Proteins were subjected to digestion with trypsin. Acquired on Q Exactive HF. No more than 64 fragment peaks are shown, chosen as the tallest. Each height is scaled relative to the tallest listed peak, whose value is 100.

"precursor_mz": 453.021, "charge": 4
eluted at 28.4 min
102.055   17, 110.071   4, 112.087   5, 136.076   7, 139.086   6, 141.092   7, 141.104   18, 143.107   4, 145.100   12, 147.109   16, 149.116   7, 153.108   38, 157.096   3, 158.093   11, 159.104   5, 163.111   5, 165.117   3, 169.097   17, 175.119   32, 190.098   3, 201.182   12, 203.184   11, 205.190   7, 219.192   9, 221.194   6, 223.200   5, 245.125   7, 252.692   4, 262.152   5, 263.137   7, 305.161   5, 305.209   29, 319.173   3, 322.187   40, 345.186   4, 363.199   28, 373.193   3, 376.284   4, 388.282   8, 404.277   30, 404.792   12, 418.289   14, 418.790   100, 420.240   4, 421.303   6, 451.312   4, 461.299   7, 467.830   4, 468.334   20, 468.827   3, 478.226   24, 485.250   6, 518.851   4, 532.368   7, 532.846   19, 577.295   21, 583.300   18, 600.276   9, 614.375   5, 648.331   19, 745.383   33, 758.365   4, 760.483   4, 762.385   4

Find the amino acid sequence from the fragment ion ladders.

In neutral form, the 4+ precursor at m/z 453.021 has a mass of 1808.055 Da.

y fragments, read from the C-terminus, starting with one water and one proton (19.018):
y1 175.119: +156.101 = R
y2 262.152: +87.033 = S
y3 363.199: +101.047 = T
y4 478.226: +115.027 = D
y5 577.295: +99.069 = V
y6 648.331: +71.036 = A
y7 745.383: +97.052 = P
Delta mass, final y ion to intact peptide (MH+): 1063.68 = residues not identified by this step

Partial sequence: <gap 1063.68>PAVDTSR.

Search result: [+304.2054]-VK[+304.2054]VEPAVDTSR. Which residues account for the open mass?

1063.68: [+304.2054]-VK[+304.2054]VE, 1063.685 by calculation
The whole peptide comes to 1808.062 Da, against 1808.055 measured.

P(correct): 99%
Peak identities: 418.790: b2^2 | 745.383: y7 | 175.119: y1 | 404.277: b1 | 363.199: y3 | 478.226: y4 | 577.295: y5 | 468.334: b3^2 | 532.846: b4^2 | 648.331: y6 | 169.097: PA internal | 102.055: E immonium | 158.093: y1-NH3 | 245.125: y2-NH3 | 112.087: R-NH3 immonium | 262.152: y2 | 345.186: y3-H2O | 376.284: a1 | 373.193: y7^2